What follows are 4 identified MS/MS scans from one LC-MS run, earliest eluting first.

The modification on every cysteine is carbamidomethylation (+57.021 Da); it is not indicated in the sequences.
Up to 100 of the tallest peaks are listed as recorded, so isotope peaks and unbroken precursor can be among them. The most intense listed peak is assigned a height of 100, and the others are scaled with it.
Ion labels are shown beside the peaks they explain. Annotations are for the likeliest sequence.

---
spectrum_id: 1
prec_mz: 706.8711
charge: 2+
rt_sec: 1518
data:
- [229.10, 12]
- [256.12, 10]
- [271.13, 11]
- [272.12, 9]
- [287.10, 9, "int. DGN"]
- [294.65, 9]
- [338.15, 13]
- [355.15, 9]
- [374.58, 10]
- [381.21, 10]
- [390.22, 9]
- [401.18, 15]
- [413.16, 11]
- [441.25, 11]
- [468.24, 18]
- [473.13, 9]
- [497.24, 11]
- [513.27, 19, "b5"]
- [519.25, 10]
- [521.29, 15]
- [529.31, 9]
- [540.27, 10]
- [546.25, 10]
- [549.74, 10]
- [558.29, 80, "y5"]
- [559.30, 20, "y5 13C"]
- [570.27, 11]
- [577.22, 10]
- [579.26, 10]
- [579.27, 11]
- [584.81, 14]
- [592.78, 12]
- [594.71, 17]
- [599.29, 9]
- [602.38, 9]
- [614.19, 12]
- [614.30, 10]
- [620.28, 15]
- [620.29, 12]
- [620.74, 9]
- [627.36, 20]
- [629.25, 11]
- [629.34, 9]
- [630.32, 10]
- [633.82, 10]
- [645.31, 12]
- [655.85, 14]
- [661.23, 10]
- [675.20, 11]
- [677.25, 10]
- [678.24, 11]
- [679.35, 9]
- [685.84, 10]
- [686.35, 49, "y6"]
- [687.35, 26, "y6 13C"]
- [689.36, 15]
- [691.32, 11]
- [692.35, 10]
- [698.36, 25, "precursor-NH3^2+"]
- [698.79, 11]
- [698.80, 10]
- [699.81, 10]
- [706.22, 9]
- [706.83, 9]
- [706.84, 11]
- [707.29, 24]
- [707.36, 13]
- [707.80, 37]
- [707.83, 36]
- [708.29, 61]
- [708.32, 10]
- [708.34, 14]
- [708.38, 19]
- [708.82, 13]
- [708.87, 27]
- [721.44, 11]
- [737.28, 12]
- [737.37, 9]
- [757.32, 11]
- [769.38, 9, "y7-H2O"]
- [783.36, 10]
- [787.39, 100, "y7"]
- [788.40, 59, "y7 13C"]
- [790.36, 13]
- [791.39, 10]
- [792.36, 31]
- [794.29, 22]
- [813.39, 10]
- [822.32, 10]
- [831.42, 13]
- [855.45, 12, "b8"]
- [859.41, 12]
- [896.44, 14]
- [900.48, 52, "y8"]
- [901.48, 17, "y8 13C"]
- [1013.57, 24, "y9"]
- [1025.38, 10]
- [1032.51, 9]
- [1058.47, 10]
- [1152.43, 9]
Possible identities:
#1 LDGNLLTQPGQTR (strong)
Chemical formula: C59H101N19O21
Precursor error: -10.1 ppm
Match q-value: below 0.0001
Precursor neutral mass: 1411.728 Da

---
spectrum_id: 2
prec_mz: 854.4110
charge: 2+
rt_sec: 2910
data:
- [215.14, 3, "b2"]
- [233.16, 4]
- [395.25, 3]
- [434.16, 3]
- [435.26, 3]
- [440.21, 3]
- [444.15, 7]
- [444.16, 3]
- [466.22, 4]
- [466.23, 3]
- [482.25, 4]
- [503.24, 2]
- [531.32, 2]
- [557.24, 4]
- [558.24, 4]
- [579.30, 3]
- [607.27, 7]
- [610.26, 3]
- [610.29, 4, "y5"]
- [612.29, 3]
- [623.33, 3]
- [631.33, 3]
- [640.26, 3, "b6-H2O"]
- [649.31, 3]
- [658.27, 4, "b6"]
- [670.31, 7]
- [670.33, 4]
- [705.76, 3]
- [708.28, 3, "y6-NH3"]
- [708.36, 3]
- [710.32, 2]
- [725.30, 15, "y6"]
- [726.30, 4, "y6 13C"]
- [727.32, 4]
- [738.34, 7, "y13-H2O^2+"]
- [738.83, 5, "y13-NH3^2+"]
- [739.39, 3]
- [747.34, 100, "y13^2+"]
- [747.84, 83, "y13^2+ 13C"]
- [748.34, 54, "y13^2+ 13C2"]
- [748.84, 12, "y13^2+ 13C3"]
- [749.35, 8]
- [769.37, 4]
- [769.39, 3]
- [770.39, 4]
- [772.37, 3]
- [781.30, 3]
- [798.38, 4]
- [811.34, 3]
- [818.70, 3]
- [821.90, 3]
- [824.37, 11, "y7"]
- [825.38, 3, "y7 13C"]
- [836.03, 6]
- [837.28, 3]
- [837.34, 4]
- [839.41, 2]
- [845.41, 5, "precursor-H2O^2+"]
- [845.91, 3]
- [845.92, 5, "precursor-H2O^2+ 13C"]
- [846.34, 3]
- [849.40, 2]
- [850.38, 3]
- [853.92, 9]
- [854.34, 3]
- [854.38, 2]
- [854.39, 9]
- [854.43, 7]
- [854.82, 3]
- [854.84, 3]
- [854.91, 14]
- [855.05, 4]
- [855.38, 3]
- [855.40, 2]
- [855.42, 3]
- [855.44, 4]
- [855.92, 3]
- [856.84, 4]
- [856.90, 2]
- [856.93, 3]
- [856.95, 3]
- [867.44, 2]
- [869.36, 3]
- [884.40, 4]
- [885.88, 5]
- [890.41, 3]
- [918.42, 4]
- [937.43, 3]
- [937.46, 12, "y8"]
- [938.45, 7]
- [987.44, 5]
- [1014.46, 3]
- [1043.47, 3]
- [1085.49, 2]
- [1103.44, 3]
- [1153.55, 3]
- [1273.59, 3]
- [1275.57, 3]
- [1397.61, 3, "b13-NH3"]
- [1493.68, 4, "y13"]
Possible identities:
#1 TIPADCIIVDSDNFK (strong)
Chemical formula: C74H118N18O26S
Precursor error: -6.5 ppm
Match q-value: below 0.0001
Precursor neutral mass: 1706.807 Da

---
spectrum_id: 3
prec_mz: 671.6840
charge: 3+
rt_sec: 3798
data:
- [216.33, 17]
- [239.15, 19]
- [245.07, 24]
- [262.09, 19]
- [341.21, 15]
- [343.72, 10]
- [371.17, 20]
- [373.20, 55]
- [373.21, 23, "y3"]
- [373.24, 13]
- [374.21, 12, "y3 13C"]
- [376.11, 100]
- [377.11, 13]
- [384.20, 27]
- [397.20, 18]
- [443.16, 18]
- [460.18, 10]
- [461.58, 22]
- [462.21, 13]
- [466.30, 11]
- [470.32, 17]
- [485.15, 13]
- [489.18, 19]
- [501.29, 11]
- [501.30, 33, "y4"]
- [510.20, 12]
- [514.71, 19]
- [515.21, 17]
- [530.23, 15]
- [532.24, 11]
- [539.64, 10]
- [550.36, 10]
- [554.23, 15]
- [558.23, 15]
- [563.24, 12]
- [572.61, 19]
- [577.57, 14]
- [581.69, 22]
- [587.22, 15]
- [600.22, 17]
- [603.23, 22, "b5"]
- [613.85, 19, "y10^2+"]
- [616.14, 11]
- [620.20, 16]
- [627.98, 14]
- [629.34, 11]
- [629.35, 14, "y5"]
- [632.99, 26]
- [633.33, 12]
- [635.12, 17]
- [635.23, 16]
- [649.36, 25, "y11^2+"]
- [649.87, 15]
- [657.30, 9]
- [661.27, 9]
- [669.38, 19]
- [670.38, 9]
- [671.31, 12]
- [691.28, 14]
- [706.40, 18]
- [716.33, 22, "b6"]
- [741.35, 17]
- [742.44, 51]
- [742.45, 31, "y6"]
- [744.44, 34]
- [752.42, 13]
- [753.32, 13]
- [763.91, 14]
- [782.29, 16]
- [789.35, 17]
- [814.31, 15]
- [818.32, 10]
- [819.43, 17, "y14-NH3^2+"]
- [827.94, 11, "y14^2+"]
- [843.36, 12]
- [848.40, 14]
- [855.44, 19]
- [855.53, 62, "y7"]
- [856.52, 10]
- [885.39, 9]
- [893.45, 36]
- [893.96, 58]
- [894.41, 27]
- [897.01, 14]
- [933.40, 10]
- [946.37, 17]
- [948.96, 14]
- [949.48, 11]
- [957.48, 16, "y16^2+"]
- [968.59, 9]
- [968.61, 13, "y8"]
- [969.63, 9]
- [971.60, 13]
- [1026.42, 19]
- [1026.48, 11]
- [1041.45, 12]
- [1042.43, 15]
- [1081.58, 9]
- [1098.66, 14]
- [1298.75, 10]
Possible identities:
#1 VQMEDIAEELLLQKPEK (strong)
Chemical formula: C88H149N21O30S
Precursor error: -9.8 ppm
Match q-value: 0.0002
Precursor neutral mass: 2012.030 Da

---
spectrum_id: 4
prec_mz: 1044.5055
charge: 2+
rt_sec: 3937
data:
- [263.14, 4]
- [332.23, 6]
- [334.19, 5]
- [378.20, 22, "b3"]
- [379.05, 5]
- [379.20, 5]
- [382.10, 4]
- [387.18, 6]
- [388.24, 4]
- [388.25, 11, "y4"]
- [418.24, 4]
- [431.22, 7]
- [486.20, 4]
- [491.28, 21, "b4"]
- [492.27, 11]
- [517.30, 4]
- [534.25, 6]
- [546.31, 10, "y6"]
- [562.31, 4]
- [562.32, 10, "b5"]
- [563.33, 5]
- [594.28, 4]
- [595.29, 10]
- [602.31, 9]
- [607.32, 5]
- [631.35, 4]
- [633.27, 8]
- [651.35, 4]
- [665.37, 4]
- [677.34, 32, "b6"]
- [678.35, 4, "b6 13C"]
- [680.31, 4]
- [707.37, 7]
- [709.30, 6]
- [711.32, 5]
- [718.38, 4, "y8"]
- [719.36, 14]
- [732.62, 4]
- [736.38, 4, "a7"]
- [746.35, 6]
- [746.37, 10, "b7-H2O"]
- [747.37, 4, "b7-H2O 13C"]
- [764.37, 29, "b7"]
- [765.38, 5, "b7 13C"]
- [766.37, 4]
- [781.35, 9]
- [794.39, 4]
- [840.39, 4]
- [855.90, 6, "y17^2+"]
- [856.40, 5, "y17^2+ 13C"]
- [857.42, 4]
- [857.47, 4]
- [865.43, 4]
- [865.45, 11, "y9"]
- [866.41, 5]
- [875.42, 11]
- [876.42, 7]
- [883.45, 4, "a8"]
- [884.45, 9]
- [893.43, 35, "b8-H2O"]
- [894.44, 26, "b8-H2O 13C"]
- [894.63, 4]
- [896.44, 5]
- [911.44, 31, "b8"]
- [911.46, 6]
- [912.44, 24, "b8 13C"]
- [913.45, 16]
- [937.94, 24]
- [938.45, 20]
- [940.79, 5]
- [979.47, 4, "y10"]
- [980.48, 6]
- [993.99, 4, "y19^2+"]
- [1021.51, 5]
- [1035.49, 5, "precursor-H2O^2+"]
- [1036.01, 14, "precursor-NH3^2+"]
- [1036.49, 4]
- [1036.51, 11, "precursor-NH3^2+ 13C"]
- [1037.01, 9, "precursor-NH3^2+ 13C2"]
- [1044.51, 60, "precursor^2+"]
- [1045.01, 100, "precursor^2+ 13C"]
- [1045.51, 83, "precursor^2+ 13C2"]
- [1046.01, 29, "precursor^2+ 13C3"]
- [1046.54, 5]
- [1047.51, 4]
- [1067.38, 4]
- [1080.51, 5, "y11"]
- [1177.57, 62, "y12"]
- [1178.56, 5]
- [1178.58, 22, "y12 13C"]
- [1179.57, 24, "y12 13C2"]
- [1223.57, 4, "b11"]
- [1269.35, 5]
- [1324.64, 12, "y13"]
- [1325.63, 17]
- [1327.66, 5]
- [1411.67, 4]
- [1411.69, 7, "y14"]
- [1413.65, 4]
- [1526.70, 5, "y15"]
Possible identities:
#1 TLYLADSFPTNFGDSAGALK (very strong)
Chemical formula: C95H142N22O31
Precursor error: -11.8 ppm
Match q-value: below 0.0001
Precursor neutral mass: 2086.996 Da

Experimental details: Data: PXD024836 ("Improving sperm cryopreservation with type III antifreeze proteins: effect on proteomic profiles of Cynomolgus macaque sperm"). The study asks how antifreeze protein III (AFP III) protects cynomolgus macaque sperm during cryopreservation. Sperm proteomes of three groups were compared: fresh sperm, sperm frozen-thawed without AFP III, and sperm frozen-thawed with 0.1 µg/ml AFP III. Recorded for this sample: organism: Macaca fascicularis; material: sperm. Proteins were cut into peptides with trypsin. The mass spectrometer was timsTOF Pro.